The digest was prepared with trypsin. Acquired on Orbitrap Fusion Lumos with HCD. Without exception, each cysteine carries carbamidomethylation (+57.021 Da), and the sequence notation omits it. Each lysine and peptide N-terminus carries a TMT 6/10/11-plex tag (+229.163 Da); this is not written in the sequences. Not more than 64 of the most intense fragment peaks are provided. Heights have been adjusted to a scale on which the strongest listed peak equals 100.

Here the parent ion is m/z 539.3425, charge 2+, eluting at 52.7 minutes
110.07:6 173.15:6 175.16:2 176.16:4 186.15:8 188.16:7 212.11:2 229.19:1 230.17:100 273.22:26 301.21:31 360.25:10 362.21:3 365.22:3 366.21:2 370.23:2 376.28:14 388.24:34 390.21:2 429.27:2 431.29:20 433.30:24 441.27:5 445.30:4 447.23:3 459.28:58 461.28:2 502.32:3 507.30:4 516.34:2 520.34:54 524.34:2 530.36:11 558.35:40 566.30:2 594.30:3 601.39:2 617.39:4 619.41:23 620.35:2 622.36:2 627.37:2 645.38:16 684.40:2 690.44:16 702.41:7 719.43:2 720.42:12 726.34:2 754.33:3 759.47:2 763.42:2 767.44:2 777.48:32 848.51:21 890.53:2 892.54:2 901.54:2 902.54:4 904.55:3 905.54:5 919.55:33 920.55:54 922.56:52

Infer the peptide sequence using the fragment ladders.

The neutral mass is 1076.670 Da for the 2+ precursor at m/z 539.3425.

y ions: C-terminus first, starting mass water plus a proton (19.018):
y1 376.28: +357.26 = K(+229.16)
y2 433.30: +57.02 = G
y3 520.34: +87.04 = S
y4 619.41: +99.07 = V
y5 690.44: +71.03 = A
y6 777.48: +87.04 = S
MH+ - last y ion: 300.20 = A with the terminal +229.16

b series, read from the N-terminus, starting from a proton (1.007):
b1 301.21: +300.20 = A with the terminal +229.16
b2 388.24: +87.03 = S
b3 459.28: +71.04 = A
b4 558.35: +99.07 = V
b5 645.38: +87.03 = S
b6 702.41: +57.03 = G
The gap from the last b ion to the whole peptide (MH+, less water) is 357.26, which corresponds to K(+229.16)

Match: ASAVSGK, calculated mass 1076.660 Da.

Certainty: confident, 99%
Peaks accounted for:
230.17  cleaved tag
273.22  a1
301.21  b1
360.25  a2
370.23  b2-H2O
376.28  y1
388.24  b2
431.29  a3
433.30  y2
441.27  b3-H2O
459.28  b3
502.32  y3-H2O
520.34  y3
530.36  a4
558.35  b4
601.39  y4-H2O
617.39  a5
619.41  y4
627.37  b5-H2O
645.38  b5
684.40  b6-H2O
690.44  y5
702.41  b6
759.47  y6-H2O
777.48  y6